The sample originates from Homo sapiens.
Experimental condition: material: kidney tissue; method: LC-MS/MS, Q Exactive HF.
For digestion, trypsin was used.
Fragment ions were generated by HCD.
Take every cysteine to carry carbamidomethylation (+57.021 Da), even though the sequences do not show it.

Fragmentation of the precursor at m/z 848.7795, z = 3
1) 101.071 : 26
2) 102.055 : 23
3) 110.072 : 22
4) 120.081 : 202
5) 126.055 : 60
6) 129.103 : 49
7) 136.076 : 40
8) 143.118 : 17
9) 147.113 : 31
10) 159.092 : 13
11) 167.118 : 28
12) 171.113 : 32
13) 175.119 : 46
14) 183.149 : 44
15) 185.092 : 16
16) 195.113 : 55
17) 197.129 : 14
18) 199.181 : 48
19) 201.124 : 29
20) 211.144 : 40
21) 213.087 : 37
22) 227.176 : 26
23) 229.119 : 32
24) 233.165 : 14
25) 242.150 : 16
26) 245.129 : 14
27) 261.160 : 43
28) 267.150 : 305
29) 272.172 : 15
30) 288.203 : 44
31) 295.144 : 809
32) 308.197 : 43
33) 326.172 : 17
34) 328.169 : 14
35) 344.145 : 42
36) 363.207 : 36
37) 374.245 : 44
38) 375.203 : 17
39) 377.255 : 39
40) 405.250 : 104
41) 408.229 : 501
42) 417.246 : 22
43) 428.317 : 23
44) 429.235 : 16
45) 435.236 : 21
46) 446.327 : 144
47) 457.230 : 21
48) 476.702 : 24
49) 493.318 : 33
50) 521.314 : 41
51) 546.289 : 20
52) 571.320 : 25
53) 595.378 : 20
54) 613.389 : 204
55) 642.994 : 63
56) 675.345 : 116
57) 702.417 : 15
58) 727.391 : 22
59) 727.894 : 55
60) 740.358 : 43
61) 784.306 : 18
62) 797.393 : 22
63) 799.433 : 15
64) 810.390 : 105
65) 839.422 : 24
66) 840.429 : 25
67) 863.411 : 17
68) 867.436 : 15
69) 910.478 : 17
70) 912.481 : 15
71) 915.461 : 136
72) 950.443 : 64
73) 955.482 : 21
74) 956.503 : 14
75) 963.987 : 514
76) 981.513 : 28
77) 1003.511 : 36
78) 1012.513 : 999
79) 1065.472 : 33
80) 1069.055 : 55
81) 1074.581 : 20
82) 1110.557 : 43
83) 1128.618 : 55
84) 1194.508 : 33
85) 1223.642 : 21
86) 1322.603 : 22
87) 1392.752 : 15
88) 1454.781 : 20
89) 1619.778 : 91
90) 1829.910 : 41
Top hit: FFLLPPPLPSLKEDSSTEEELR
Confidence: high, 99%
Close rivals: n/a
Modifications: none
Formula: C117H182N26O37
Theoretical neutral mass: 2543.3159 Da
Mass error: +0.3 ppm
Bond coverage: 15 of 21
Stretches of unproven order: P7-L8, P9-L11, S16-E18
Ions assigned: Imm-E (102.055), Imm-F (120.081), PP-CO internal (167.118), y(1) (175.119), LP-CO internal (183.149), PS internal (185.092), PP internal (195.113), LL-CO internal (199.181), SL internal (201.124), LP internal (211.144), LL internal (227.176), FL-CO internal (233.165), FL internal (261.160), a(2) (267.150), y(2) (288.203), b(2) (295.144), LPP internal (308.197), FLL internal (374.245), LPPP internal (405.250), b(3) (408.229), y(3) (417.246), a(4) (493.318), b(4) (521.314), y(4) (546.289), y(14)++ (810.390), y(7) (863.411), y(16)++ (915.461), y(8) (950.443), y(17)-NH3++ (955.482), y(17)++ (963.987), y(18)-H2O++ (1003.511), y(18)++ (1012.513), y(9) (1065.472), y(19)++ (1069.055), y(10) (1194.508), y(11) (1322.603), y(14) (1619.778), y(16) (1829.910)